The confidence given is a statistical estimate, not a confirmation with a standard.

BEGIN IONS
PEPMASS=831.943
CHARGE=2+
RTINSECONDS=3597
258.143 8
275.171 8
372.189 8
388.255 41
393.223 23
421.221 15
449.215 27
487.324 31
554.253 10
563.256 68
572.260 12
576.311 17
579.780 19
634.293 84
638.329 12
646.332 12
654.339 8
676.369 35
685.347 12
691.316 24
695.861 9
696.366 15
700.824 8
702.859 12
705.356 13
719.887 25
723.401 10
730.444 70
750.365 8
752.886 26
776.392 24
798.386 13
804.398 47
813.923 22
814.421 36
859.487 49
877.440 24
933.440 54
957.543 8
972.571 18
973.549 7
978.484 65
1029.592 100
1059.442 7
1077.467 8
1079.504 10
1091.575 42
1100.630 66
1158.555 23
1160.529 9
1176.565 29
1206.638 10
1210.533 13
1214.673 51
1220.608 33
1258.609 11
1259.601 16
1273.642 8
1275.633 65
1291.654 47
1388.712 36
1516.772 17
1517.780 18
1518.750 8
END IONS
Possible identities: {"[-17.0265]-QISHNAGLEGSVVLQK": "very high"}
Share of listed intensity explained: 62% | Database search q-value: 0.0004
Assignments: 275.171 = y2 +QK | 388.255 = y3 +L | 487.324 = y4 +V | 730.444 = y7 +GSV | 859.487 = y8 +E | 972.571 = y9 +L | 1029.592 = y10 +G | 1100.630 = y11 +A | 1214.673 = y12 +N | 676.369 = y13++ +H | 719.887 = y14++ +S | 449.215 = b4 | 563.256 = b5 +N | 634.293 = b6 +A | 691.316 = b7 +G | 804.398 = b8 +L | 933.440 = b9 +E | 1176.565 = b12 +GSV | 1275.633 = b13 +V | 1388.712 = b14 +L | 1516.772 = b15 +Q | 258.143 = y2-NH3 | 1158.555 = b12-H2O | 579.780 = b12-H2O++ | 1258.609 = b13-NH3 | 421.221 = a4 | 1517.780 = b15 isotope

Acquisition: The protease here was trypsin. Tandem mass spectra were obtained on LTQ Orbitrap Velos by means of CID fragmentation.